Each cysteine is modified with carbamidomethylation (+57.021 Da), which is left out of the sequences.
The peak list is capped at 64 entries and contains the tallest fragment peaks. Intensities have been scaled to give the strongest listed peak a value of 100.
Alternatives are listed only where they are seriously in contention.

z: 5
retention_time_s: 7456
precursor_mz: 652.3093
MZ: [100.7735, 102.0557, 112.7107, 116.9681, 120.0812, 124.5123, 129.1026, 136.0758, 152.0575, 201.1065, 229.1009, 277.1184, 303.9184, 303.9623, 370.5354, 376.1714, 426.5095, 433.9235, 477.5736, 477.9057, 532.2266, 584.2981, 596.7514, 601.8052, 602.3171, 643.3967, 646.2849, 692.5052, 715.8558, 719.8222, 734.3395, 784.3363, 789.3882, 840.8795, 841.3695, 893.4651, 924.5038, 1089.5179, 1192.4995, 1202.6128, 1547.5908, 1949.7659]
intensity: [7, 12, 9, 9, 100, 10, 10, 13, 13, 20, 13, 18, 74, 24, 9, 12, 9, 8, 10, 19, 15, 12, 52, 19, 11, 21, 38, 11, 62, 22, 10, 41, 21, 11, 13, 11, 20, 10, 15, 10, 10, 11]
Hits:
#1 RHPDEPSEDEVFELFPMFMGGLLSAHNR - 90%
Matched intensity: 63%
Bond coverage: 10 of 27
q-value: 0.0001
Protein's organism: Mus musculus
Assignments: imm E (102.0557); imm F (120.0812); internal PM-CO (201.1065); internal PM (229.1009); internal FE (277.1184); internal FPM (376.1714); y13+++ (477.5736); b9++ (532.2266); y5 (584.2981); b10++ (596.7514); y11++ (601.8052); b11++ (646.2849); y13++ (715.8558); b12++ (719.8222); b13++ (784.3363); y14++ (789.3882); b14++ (840.8795); y9 (924.5038); y19-NH3++ (1089.5179); b10 (1192.4995); y11 (1202.6128)

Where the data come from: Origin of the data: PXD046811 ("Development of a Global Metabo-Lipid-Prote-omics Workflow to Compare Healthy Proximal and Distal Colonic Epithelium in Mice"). Sample from Mus musculus. Recorded for this sample: genotype: wild type; health: healthy. Digestion was done with trypsin. The instrument in this experiment was Q Exactive HF-X; ions were fragmented by HCD.